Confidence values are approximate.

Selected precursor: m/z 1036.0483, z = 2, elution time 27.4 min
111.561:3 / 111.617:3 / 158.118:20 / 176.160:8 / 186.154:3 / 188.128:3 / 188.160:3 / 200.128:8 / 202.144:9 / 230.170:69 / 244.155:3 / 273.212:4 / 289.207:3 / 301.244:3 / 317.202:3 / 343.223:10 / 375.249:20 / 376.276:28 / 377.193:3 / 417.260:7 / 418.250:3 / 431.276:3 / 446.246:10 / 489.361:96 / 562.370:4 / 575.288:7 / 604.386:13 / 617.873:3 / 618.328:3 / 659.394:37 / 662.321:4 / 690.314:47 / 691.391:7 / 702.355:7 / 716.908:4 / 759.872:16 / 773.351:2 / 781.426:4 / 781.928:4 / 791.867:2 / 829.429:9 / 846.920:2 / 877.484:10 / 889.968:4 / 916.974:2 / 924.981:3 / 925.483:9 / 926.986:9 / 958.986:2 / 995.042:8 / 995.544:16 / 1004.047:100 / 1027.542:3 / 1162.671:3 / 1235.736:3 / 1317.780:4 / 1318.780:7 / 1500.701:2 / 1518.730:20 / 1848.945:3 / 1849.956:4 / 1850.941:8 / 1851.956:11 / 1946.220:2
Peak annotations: 376.28: y(1) +K[+229.1629]; 489.36: y(2) +L; 604.39: y(3) +D; 877.48: y(6) +GSE; 617.87: y(7)++ +K[+229.1629]; 691.39: y(8)++ +M[+15.9949]; 317.20: b(1) +[+229.1629]-S; 446.25: b(2) +E; 575.29: b(3) +E; 690.31: b(4) +D; 791.87: b(10)++; 1317.78: y(8)-CH4SO; 659.39: y(8)-CH4SO++; 773.35: b(5)-CH4SO; 1518.73: b(10)-CH4SO; 289.21: a(1); 418.25: a(2); 662.32: a(4); 1004.05: parent-CH4SO++; 1027.54: parent-NH3++; 230.17: tag ion; 1318.78: y(8)-CH4SO iso1
Peptide matches: {"[+229.1629]-SEEDM[+15.9949]K[+229.1629]GSEDLK[+229.1629]": "high, 99%"}
Formula: C78[13C]12H150N17[15N]3O32S | Monoisotopic mass: 2070.0759 Da | Precursor mass error: +2.9 ppm | Intensity explained: 65% | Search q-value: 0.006 | Order taken from the database: G7-E9

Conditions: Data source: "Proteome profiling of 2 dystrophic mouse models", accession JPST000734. Taxonomy: Mus musculus. Conditions of this sample: strain: C57BL/6 background; material: tibialis anterior muscle; health: mixed: healthy and Duchenne muscular dystrophy models; time: 16 weeks of age; multiplexed genotypes: wild type, mdx, mdx52 (3 mice each); fraction: IEF fraction 29. Protease for the digest: trypsin. Note that the data were acquired on Q Exactive with HCD fragmentation.